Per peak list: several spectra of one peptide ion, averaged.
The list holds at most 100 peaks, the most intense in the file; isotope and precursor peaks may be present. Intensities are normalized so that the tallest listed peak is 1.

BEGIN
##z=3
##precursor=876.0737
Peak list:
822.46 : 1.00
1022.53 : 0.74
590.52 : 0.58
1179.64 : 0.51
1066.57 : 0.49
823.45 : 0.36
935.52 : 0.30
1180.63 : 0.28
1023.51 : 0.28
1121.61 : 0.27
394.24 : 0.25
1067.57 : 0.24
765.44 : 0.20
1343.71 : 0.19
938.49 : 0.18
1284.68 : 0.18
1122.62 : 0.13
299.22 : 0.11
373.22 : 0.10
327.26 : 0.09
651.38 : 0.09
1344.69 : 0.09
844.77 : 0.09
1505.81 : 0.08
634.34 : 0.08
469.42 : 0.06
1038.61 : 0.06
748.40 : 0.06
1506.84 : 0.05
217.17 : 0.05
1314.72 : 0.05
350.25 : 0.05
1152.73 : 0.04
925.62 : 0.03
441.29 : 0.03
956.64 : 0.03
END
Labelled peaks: 394.24: y(3) +C[+57.0215]SK, 651.38: y(5) +QE, 765.44: y(6) +N, 822.46: y(7) +G, 935.52: y(8) +I, 1022.53: y(9) +S, 1121.61: y(10) +V, 1284.68: y(11) +Y, 844.77: y(14)++ +QLY, 938.49: b(9), 1066.57: b(10) +Q, 1179.64: b(11) +L, 590.52: b(11)++, 1505.81: b(13) +YY, 217.17: y(2)-NH3, 748.40: y(6)-NH3, 1038.61: a(10), 1314.72: a(12), 823.45: y(7) iso1, 1023.51: y(9) iso1, 1067.57: b(10) iso1, 1122.62: y(10) iso1, 1180.63: b(11) iso1, 1506.84: b(13) iso1
Sequence: AAMGHPEPFQLYYVSIGNQEC[+57.0215]SK
Estimated confidence: confident
Modified residues: carbamidomethylation on C21; Chemical formula: C116H172N30O36S2; Monoisotopic mass: 2625.1992 Da; Explained intensity: 88%; Backbone bonds with an ion: 11 of 22; Stretches of unproven order: A1-F9, Q19-E20, C21-K23

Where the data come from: The biological material was derived from Zea mays. The experiment used HCD for fragmentation. Fragment masses are of low resolution, good to about 0.5 m/z.